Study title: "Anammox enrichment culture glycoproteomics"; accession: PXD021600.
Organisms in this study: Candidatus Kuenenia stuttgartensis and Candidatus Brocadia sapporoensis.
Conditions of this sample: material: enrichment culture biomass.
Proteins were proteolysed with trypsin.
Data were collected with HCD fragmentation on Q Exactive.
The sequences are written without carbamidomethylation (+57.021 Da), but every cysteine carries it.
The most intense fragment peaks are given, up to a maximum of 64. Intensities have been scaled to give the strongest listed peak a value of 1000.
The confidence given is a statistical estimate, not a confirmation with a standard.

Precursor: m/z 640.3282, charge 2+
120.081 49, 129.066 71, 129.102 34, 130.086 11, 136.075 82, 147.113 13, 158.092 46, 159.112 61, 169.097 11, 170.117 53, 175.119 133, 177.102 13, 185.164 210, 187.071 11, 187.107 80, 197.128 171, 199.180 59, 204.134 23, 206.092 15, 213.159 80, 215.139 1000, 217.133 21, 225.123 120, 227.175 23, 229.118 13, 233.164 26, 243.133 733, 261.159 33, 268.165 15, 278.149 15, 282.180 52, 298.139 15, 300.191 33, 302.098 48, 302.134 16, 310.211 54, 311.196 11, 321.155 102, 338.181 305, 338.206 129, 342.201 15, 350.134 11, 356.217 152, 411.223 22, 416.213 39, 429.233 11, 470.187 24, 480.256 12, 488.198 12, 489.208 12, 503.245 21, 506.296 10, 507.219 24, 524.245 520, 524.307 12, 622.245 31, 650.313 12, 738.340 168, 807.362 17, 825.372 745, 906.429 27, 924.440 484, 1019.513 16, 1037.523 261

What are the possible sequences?
- EIIVSVDGEYR (99%)

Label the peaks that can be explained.
a2: 215.139
y7: 825.372
b2: 243.133
y4: 524.245
y8: 924.440
y2: 338.181
y9: 1037.523
int IV-28: 185.164
y6: 738.340
b3: 356.217
y1: 175.119
b3-18: 338.206
b2-18: 225.123
y2-17: 321.155
immonium Y: 136.075
int VS: 187.107
int IV: 213.159
int VS-28: 159.112
int II-28: 199.180
int IVS-18: 282.180
int DGE: 302.098
y1-17: 158.092
int IVS: 300.191
y5-17: 622.245
y8-18: 906.429
y4-17: 507.219
int II: 227.175
y7-18: 807.362
y9-18: 1019.513
int SVD: 302.134
b5-18: 524.307
int GEY: 350.134
int VS-18: 169.097
int GE: 187.071

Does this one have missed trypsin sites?
Missed sites: 0.